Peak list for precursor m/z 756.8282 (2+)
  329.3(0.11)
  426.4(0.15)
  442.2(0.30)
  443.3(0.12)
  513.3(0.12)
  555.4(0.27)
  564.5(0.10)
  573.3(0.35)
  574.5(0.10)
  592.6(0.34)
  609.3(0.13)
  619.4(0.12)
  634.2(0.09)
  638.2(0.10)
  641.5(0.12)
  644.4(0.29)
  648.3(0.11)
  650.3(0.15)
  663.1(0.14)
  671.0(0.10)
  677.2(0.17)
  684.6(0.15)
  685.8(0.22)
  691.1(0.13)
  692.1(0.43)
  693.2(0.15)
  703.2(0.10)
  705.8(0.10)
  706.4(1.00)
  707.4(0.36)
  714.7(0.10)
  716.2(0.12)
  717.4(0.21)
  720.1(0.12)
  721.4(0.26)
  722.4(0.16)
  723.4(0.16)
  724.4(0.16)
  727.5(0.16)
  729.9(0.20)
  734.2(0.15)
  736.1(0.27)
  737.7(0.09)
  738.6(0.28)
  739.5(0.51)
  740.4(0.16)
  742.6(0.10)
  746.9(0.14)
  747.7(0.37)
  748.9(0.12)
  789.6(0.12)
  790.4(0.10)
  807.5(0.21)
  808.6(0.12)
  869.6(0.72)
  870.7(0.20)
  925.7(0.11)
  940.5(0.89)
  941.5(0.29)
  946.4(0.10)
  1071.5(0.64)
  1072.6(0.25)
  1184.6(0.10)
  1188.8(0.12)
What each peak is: b4 at 329.3, y4 at 426.4, b5 at 442.2, b5 iso1 at 443.3, y5 or b6-H2O at 555.4, b6 at 573.3, b6 iso1 at 574.5, b7 at 644.4, y6 at 706.4, y6 iso1 at 707.4, y13²⁺ at 721.4, p-H2O²⁺ at 747.7, b8 at 807.5, b8 iso1 at 808.6, y7 at 869.6, y7 iso1 at 870.7, y8 at 940.5, y8 iso1 at 941.5, y9 at 1071.5, y9 iso1 at 1072.6, y10 at 1184.6
Likeliest peptide: AAADLMAYC(+47.98)EAHAK
P(correct): 0.90
Mods: trioxidation on C9
Formula: C62H97N17O23S2
Precursor mass error: +2.2 ppm
Matched intensity: 51%
Backbone bonds with an ion: 7 of 13
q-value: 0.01
Protein: Guanine nucleotide-binding protein G(I)/G(S)/G(O) subunit gamma-2 (GNG2, P59768)
Position in protein: 33-46
Species: Homo sapiens
Precursor neutral mass: 1511.642 Da
Order not fixed by the main ion series: A2-D4, C9-E10, A11-K14

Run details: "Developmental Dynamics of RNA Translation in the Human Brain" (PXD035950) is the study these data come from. The sample analysed here came from Homo sapiens. Recorded for this sample: material: neurons. Enzyme used for proteolysis: trypsin. Instrument = LTQ Orbitrap Velos; fragmentation = CID. Fragments were measured at unit resolution, so match them within 0.5 m/z.